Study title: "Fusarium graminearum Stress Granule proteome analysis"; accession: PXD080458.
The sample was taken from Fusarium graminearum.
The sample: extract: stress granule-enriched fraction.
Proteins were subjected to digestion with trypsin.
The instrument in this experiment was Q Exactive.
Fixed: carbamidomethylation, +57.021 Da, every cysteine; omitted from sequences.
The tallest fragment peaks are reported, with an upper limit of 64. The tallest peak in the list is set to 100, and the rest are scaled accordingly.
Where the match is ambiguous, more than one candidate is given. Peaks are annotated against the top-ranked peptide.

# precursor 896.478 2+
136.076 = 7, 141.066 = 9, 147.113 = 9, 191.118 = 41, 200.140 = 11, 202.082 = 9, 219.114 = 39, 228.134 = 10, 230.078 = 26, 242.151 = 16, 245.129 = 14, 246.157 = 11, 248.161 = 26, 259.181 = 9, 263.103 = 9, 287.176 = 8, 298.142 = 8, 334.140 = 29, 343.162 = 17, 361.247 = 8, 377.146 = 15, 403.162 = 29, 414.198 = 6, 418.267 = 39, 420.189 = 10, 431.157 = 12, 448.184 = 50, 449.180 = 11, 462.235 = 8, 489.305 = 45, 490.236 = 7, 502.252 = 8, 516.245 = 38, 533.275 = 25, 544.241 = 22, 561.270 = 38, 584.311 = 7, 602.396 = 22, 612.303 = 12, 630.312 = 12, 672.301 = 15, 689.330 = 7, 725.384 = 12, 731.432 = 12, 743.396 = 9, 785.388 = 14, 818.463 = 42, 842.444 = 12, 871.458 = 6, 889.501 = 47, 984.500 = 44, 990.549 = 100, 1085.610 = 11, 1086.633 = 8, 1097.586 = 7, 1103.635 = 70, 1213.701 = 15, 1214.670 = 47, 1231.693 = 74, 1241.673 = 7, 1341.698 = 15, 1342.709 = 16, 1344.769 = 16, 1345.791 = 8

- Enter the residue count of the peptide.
  17 residues.

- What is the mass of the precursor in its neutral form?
  With 1.00728 as the proton mass, (m/z − 1.00728) × 2 = 1790.941 Da.

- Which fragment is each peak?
  147.113 is y1+ +K, 248.161 is y2+ +T, 361.247 is y3+ +L, 418.267 is y4+ +G, 489.305 is y5+ +A, 731.432 is y7+ +EI, 818.463 is y8+ +S, 889.501 is y9+ +A, 990.549 is y10+ +T, 1103.635 is y11+ +L, 1231.693 is y12+ +Q, 1344.769 is y13+ +I, 219.114 is b2+ +AF, 334.140 is b3+ +D, 448.184 is b4+ +N, 561.270 is b5+ +I, 689.330 is b6+ +Q, 1214.670 is y12-NH3+, 431.157 is b4-NH3+, 544.241 is b5-NH3+, 672.301 is b6-NH3+, 785.388 is b7-NH3+, 191.118 is a2+, 420.189 is a4+, 533.275 is a5+, 200.140 is internal-NI-CO, 202.082 is internal-DN-CO, 228.134 is internal-NI, 230.078 is internal-DN, 242.151 is internal-IQ, 263.103 is internal-FD, 343.162 is internal-DNI, 377.146 is internal-FDN

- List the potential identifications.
  AFDNIQLTASEIAGLTK, 99%

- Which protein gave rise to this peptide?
  Uncharacterized protein (FUG_LOCUS431633, A0A2H3FDT8, Gibberella zeae), residues 82 to 98.

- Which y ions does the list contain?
  y1, y2, y3, y4, y5, y7, y8, y9, y10, y11, y12 and y13.

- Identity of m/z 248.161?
  Peak m/z 248.161 -> y2+: the last 2 residues (TK), charge 1+.

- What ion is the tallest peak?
  m/z 990.549 is labelled y10+, which refers to the last 10 residues (TASEIAGLTK), charge 1+.